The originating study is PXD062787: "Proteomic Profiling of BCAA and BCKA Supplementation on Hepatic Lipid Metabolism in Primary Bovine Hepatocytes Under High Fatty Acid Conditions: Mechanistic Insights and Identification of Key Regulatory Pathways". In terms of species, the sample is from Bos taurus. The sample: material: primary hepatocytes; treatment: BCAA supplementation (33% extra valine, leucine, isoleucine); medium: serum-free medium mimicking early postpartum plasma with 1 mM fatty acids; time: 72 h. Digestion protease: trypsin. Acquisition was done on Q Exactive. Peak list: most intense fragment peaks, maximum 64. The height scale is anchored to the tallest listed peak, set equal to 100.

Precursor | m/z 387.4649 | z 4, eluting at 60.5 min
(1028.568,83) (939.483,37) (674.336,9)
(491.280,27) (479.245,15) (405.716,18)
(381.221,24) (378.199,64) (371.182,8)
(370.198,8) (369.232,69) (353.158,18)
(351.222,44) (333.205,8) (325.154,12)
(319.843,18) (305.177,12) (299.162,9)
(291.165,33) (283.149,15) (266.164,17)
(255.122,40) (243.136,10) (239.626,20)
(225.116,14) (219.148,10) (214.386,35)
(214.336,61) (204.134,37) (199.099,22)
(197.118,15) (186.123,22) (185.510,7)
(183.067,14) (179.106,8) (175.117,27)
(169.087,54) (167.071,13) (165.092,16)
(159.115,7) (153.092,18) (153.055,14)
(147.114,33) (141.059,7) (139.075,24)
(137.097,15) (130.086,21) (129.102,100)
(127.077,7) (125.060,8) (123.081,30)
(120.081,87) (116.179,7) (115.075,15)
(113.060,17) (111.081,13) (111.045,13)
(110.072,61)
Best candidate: HKPDFGKFVLSSGK
Probability correct: 99%
Could also be: none found
Mods: none; Elemental formula: C72H111N19O19; Theoretical neutral mass: 1545.8304 Da; Error: +0.1 ppm; Taxon: Bos taurus
Labelled peaks:
110.072,imm(H)
120.081,imm(F)
129.102,y1-H2O
130.086,y1-NH3
147.114,y1
186.123,y2-H2O
204.134,y2
239.626,b4++
266.164,b2
291.165,y3
378.199,y4
405.716,b7++
479.245,b8++
491.280,y5
939.483,b8-H2O